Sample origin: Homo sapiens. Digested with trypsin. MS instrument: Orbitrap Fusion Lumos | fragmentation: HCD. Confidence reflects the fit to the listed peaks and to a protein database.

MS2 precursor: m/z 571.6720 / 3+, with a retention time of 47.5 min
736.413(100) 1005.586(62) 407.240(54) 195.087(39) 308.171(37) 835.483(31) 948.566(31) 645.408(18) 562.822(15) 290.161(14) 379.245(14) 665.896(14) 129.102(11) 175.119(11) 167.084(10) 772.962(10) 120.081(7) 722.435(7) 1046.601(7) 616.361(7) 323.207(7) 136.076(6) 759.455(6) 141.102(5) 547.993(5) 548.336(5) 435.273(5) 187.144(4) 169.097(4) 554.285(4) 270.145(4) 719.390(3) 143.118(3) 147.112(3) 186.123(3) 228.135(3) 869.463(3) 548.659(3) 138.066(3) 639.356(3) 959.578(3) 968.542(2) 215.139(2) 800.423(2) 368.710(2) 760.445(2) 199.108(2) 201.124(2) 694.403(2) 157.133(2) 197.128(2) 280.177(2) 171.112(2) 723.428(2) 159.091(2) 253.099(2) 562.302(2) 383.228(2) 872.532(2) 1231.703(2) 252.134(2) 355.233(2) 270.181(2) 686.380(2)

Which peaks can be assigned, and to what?
y5: 645.408
y12(2+): 665.896
y1: 175.119
y14(2+): 772.962
immonium F: 120.081
y13(2+): 722.435
y9: 1046.601
y11(2+): 616.361
y5(2+): 323.207
y6: 759.455
a2: 141.102
y15(3+): 547.993
y3: 435.273
b2: 169.097
b3: 270.145
y8: 959.578
b4: 383.228
y7: 872.532
y11: 1231.703
b3-18: 252.134
a4: 355.233

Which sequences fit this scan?
APTIVGKSSLNPILFR
Probability correct: 99%
Probably co-isolated: HGLVPFAFVR [z=2] - b2 195.087, b3 308.171, b4 407.240, y6 736.413, y7 835.483, b8 869.463, y8 948.566, y9 1005.586